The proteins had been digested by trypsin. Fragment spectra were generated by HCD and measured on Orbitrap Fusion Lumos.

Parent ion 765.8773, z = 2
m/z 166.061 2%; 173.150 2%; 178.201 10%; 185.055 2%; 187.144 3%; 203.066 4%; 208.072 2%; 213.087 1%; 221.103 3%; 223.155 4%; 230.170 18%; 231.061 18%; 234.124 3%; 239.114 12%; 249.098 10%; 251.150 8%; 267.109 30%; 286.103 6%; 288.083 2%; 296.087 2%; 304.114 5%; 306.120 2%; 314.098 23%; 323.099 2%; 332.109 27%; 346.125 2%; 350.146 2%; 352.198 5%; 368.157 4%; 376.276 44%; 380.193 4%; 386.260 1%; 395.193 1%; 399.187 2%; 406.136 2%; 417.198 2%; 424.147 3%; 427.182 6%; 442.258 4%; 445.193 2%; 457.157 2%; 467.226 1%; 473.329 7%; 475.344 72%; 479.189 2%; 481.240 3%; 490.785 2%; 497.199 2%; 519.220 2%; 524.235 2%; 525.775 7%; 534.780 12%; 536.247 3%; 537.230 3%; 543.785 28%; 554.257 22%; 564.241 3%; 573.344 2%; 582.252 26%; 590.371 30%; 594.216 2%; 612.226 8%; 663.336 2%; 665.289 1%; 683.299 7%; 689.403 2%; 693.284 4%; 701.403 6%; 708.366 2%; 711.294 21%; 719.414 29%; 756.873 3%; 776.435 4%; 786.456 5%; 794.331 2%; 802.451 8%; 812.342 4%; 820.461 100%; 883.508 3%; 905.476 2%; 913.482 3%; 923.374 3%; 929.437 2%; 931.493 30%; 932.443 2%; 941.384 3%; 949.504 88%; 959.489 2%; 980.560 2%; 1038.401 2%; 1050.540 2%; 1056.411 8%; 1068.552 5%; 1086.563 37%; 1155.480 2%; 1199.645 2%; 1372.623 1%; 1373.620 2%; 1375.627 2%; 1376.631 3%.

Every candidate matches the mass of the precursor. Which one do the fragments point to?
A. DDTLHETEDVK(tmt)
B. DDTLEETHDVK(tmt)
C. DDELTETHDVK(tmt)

Answer: A

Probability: 99%
Peak annotations: 203.07 a2, 223.16 int LH-CO, 230.17 cleaved tag, 231.06 b2, 239.11 int HE-CO, 249.10 int HE-H2O, 251.15 int LH, 267.11 int HE, 304.11 a3, 314.10 b3-H2O, 332.11 b3, 346.13 int TED, 350.15 int HET-H2O, 352.20 int TLH, 368.16 int HET, 376.28 y1, 380.19 int LHE, 417.20 a4, 427.18 b4-H2O, 445.19 b4, 467.23 int DTLH, 475.34 y2, 481.24 int TLHE, 497.20 int HETE, 534.78 y7-H2O²⁺, 543.79 y7²⁺, 554.26 a5, 564.24 b5-H2O, 573.34 y3-NH3, 582.25 b5, 590.37 y3, 683.30 a6, 693.28 b6-H2O, 701.40 y4-H2O, 708.37 y10²⁺, 711.29 b6, 719.41 y4, 756.87 precursor-H2O²⁺, 794.33 b7-H2O, 802.45 y5-H2O, 812.34 b7, 820.46 y5, 923.37 b8-H2O, 931.49 y6-H2O, 941.38 b8, 949.50 y6, 1038.40 b9-H2O, 1056.41 b9, 1068.55 y7-H2O, 1086.56 y7, 1155.48 b10, 1199.65 y8